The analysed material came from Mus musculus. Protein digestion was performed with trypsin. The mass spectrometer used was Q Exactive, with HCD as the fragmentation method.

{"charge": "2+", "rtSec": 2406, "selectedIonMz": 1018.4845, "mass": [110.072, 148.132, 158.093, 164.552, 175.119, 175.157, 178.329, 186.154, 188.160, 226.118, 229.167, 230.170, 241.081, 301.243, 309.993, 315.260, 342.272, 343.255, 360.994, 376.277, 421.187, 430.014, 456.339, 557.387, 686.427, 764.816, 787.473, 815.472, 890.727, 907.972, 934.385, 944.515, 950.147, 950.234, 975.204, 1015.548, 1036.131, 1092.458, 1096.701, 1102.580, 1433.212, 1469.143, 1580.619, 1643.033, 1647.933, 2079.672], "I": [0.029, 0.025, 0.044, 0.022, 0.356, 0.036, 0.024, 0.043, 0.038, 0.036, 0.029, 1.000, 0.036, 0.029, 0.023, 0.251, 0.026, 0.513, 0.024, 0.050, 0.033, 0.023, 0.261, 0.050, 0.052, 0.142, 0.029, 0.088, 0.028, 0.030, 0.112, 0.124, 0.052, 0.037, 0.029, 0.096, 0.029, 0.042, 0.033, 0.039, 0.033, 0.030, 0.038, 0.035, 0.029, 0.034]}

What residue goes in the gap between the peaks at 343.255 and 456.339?
For a gap of 113.084, the match is leucine or isoleucine (L/I), with residue mass 113.084.

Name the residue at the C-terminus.
Arginine (R).

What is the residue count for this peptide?
Residue count: 15.

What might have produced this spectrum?
(tmt)-ILTEEEASPQC(cam)QMDR, 0.99

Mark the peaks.
230.170 (intact tag), 343.255 (b1), 175.119 (y1), 456.339 (b2), 315.260 (a1), 944.515 (b6), 934.385 (y7), 1015.548 (b7), 815.472 (b5), 686.427 (b4), 557.387 (b3), 158.093 (y1-NH3), 1092.458 (y9), 1102.580 (b8), 1580.619 (y13), 226.118 (PQ internal), 421.187 (y3), 787.473 (a5)

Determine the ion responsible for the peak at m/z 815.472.
m/z 815.472: b5, the first 5 residues (ILTEE), charge 1+.

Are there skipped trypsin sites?
No missed sites.

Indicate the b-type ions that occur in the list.
b1, b2, b3, b4, b5, b6, b7 and b8.

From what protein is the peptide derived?
NCK-interacting protein with SH3 domain (Nckipsd, Q9ESJ4), residues 682 to 696.